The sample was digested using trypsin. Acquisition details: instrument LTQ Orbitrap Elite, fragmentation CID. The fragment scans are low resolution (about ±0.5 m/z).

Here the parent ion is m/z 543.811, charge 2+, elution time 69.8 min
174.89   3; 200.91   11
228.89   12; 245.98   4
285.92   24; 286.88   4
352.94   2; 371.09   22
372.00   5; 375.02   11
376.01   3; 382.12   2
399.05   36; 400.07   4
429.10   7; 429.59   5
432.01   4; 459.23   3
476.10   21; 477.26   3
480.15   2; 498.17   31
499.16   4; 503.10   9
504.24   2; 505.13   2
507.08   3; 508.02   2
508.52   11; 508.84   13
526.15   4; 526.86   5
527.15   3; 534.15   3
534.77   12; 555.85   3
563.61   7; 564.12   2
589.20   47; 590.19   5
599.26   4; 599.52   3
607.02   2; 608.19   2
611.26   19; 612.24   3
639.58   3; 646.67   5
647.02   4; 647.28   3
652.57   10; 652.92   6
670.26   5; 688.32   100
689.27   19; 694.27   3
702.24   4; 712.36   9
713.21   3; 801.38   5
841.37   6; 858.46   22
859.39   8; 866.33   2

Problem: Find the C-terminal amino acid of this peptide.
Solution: Residue: arginine (R).

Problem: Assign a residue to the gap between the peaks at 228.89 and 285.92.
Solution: The gap comes to 57.03. The residue that fits is glycine (G), residue mass 57.02.

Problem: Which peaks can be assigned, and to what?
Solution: y2 +AR 245.98, y3 +E 375.02, y4 +T 476.10, y5 +L 589.20, y6 +V 688.32, y7 +I 801.38, y8 +G 858.46, b2 +DL 228.89, b3 +G 285.92, b4 +I 399.05, b5 +V 498.17, b6 +L 611.26, b7 +T 712.36, y6-H2O 670.26, b5-H2O 480.15, b7-H2O 694.27, a2 200.91, a4 371.09, parent-H2O 2+ 534.77, y3 iso1 376.01, b4 iso1 400.07, y4 iso1 477.26, b5 iso1 499.16, y5 iso1 590.19, b6 iso1 612.24, y6 iso1 689.27, b7 iso1 713.21, y8 iso1 859.39

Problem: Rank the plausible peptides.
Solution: DLGIVLTEAR
P(correct): 99%

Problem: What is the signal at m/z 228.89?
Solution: The peak at m/z 228.89 is assigned to b2, which represents the first 2 residues (DL), charge 1+.

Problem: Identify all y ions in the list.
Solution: y2, y3, y4, y5, y6, y7 and y8.